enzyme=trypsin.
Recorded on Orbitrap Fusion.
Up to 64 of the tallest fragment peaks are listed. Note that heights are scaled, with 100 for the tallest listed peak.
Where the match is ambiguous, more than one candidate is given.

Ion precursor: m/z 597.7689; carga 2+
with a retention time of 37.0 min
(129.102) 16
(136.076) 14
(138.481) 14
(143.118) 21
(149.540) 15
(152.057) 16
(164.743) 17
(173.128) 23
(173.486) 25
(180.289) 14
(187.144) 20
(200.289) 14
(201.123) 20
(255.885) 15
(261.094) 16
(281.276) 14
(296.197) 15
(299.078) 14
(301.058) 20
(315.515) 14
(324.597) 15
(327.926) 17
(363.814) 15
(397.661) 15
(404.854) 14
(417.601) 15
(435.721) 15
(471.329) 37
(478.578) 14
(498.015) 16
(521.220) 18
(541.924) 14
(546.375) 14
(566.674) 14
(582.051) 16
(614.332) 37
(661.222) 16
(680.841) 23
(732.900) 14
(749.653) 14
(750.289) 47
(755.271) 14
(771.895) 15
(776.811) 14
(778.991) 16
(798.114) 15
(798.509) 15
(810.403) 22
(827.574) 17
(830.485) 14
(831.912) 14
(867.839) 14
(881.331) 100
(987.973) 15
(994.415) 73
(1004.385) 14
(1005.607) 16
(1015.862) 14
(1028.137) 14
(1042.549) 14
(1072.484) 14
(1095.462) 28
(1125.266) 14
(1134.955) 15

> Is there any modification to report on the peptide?
No reportable modification.

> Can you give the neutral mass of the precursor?
It comes to 1193.523 Da, via (m/z − 1.00728) × 2.

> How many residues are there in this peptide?
It contains 11 residues.

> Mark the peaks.
129.102 = y1-H2O; 173.128 = a2; 201.123 = b2; 296.197 = b3-H2O; 521.220 = y5; 750.289 = y7; 881.331 = y8; 994.415 = y9; 1095.462 = y10

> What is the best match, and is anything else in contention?
VTIMNDGDSDK
Confidence: 0.99

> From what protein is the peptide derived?
NAD-dependent epimerase/dehydratase domain-containing protein (CHLRE_10g440050v5, A8IIK4), residues 61 to 71; number of other genes with the same peptide: 1.

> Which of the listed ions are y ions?
y5, y7, y8, y9 and y10.